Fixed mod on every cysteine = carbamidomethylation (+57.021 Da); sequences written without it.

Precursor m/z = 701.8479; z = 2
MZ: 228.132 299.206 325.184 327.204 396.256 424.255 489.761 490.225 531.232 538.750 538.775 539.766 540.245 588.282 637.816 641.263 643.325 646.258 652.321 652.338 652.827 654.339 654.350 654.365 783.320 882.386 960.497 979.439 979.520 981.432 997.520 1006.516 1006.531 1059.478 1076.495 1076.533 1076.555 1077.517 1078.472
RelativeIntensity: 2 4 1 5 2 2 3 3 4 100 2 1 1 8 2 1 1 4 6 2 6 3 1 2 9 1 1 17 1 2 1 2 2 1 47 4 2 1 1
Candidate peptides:
- GAVVPPVHDIY[Phospho]R (almost certain, 99%)
Formula: C61H96N17O19P
Calculated mass: 1401.6806 Da
Explained intensity: 80%
Backbone bonds with an ion: 8 of 11
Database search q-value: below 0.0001
Protein: Cleavage stimulation factor subunit 3 (CSTF3, Q12996)
Residues: 698-709
Taxon: Homo sapiens
Interpreted peaks: 228.132 = b3+, 299.206 = a4+, 327.204 = b4+, 424.255 = b5+, 490.225 = y7++, 531.232 = y3+, 538.750 = y8++, 588.282 = y9++, 637.816 = y10++, 646.258 = y4+, 783.320 = y5+, 882.386 = y6+, 979.439 = y7+, 1076.495 = y8+

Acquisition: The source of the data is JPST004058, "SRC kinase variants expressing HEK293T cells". The analysed material came from Homo sapiens. The protease here was trypsin.